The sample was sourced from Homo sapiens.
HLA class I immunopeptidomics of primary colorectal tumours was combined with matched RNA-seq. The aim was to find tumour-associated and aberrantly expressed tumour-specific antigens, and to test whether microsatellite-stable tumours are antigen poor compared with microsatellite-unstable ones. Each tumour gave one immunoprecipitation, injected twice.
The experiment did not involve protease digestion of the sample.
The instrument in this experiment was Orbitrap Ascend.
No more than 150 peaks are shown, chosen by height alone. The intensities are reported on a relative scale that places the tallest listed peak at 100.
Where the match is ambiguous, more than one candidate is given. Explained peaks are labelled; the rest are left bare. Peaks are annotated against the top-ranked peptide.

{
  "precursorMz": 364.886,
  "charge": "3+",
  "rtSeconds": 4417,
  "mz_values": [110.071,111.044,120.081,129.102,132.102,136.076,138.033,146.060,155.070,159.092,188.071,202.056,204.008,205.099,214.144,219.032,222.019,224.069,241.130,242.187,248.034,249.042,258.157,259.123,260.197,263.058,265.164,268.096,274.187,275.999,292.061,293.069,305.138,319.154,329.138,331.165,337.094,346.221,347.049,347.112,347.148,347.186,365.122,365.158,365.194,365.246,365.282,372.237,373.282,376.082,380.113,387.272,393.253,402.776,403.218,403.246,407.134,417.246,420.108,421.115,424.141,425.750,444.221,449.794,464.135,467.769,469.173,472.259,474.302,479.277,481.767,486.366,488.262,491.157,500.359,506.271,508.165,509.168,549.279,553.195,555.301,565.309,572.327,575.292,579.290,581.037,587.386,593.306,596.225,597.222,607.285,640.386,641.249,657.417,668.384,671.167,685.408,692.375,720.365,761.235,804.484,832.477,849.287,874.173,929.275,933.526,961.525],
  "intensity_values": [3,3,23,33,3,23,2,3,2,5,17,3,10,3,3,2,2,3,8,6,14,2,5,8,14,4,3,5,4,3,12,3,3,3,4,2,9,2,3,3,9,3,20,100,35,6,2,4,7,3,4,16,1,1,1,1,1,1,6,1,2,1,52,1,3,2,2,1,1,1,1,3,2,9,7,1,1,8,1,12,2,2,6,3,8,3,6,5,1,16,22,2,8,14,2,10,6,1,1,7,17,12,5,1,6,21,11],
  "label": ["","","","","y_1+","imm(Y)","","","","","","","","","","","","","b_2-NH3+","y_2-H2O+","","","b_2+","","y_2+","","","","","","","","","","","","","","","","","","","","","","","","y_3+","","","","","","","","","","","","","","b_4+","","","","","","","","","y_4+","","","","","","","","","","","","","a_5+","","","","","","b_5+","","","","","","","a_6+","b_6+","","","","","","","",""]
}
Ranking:
#1 TRADYLIKL (60%)
#2 TRADYLLKL (40%)
Neutral mass: 1091.636 Da